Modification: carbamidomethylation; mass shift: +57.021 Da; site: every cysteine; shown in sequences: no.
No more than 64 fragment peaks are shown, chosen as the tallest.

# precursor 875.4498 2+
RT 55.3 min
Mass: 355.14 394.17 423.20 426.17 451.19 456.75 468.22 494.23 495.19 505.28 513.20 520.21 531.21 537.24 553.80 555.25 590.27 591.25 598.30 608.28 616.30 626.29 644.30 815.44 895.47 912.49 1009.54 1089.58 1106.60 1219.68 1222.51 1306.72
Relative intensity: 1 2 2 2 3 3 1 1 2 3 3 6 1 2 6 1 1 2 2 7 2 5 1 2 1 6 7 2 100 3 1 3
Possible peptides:
1. GGGGGSASIPPPPPAEVFR | 0.90
Modified residues: none
Calculated mass: 1748.8846 Da
Matched intensity: 81%
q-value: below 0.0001
Protein match: Hsp70 protein (SMACR_08182, A0A8S8ZNT1)
Location: 659-677
Observed mass: 1748.885 Da
Peaks accounted for: 815.44 [y7] | 912.49 [y8] | 1009.54 [y9] | 505.28 [y9^2+] | 1106.60 [y10] | 553.80 [y10^2+] | 1219.68 [y11] | 1306.72 [y12] | 531.21 [b8] | 644.30 [b9] | 895.47 [y8-NH3] | 1089.58 [y10-NH3] | 355.14 [b6-H2O] | 426.17 [b7-H2O] | 513.20 [b8-H2O] | 626.29 [b9-H2O] | 616.30 [a9]

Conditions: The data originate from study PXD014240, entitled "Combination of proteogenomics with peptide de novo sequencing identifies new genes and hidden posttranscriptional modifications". Sample organism: Sordaria macrospora. Recorded for this sample: strain: R19027 (wild type); genotype: wild type; genome: PRJNA391581; material: mycelium; time: 7 days; medium: BMM liquid medium; method: trypsin digestion, pH 8. The protease here was trypsin.